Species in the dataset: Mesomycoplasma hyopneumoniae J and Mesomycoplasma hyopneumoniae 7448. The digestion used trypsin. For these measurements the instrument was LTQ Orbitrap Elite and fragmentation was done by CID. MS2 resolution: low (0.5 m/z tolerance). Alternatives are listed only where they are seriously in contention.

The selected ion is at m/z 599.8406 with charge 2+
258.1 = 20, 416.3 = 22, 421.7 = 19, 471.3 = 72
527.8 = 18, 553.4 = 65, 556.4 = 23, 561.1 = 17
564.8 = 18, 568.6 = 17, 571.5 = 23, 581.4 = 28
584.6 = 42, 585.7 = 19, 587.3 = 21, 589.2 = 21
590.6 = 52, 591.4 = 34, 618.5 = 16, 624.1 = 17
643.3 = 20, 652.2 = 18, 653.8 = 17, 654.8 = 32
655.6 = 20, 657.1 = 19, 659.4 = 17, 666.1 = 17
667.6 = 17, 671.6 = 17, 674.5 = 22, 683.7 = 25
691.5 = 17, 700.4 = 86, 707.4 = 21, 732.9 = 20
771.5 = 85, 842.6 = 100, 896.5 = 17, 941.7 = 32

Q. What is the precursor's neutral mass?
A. By the relation M = (m/z − 1.00728) × 2, M is 1197.667 Da.

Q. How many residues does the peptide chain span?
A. 12 residues.

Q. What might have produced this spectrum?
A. SGIVAAFHLAGR (almost certain)

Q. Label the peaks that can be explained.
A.
* 842.6 = y8
* 700.4 = y6
* 771.5 = y7
* 471.3 = y9++
* 553.4 = y5
* 590.6 = p-H2O++
* 941.7 = y9
* 556.4 = y11++
* 416.3 = y4
* 896.5 = b9

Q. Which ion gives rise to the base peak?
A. That peak, m/z 842.6, is y8: the last 8 residues (AAFHLAGR), charge 1+.

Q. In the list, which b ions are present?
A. b9.

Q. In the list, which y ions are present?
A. y4, y5, y6, y7, y8, y9 and y11.

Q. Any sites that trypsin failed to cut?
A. No, none.